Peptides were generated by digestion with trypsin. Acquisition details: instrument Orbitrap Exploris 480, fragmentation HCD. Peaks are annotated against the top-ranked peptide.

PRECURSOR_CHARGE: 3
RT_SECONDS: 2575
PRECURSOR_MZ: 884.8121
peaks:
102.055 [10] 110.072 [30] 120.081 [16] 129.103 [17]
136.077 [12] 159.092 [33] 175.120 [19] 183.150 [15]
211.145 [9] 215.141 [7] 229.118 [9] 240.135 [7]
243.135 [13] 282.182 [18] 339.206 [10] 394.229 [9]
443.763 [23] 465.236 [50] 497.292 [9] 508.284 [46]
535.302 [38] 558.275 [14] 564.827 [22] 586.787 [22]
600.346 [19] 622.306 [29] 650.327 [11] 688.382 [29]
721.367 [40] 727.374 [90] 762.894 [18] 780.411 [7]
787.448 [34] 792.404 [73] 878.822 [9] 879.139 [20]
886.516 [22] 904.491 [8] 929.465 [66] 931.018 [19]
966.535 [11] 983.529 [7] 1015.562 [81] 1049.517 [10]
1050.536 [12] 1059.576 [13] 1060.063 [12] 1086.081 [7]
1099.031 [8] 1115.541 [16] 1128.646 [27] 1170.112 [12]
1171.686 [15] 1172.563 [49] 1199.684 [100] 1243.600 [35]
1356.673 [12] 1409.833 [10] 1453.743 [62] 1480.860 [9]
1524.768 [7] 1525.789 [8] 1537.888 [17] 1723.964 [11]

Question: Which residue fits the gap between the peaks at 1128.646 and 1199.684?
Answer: Subtraction gives 71.038, which matches the residue mass of alanine (A) (71.037).

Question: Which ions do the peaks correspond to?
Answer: b11 (1199.684); y14²⁺ (727.374); b9 (1015.562); y8 (792.404); y9 (929.465); y14 (1453.743); y9²⁺ (465.236); y11 (1172.563); b9²⁺ (508.284); y7 (721.367); y5 (535.302); y12 (1243.600); b7 (787.448); imm(W) (159.092); imm(H) (110.072); y12²⁺ (622.306); b6 (688.382); b10 (1128.646); b8²⁺ (443.763); b10²⁺ (564.827); b8 (886.516); y11²⁺ (586.787); precursor-NH3³⁺ (879.139); b11²⁺ (600.346); y1 (175.120); b17²⁺ (931.018); y15²⁺ (762.894); internal LAP (282.182); b15 (1537.888); imm(F) (120.081); y10 (1115.541); a11 (1171.686); internal PI-CO (183.150); y10²⁺ (558.275); internal EL (243.135); y6 (650.327); b18²⁺ (966.535); b16 (1723.964); imm(E) (102.055); internal PIAG (339.206); b13 (1409.833); internal PI (211.145); b7²⁺ (394.229); internal VE (229.118); b14 (1480.860); y15 (1524.768); internal EL-CO (215.141)

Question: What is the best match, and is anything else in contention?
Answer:
- RVLGFDVVELAPIAGWHAADFAAAR (99%)

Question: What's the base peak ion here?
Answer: m/z 1199.684 is b11: the first 11 residues (RVLGFDVVELA), charge 1+.

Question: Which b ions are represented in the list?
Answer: b6, b7, b8, b9, b10, b11, b13, b14, b15, b16, b17 and b18.

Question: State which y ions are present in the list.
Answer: y1, y5, y6, y7, y8, y9, y10, y11, y12, y14 and y15.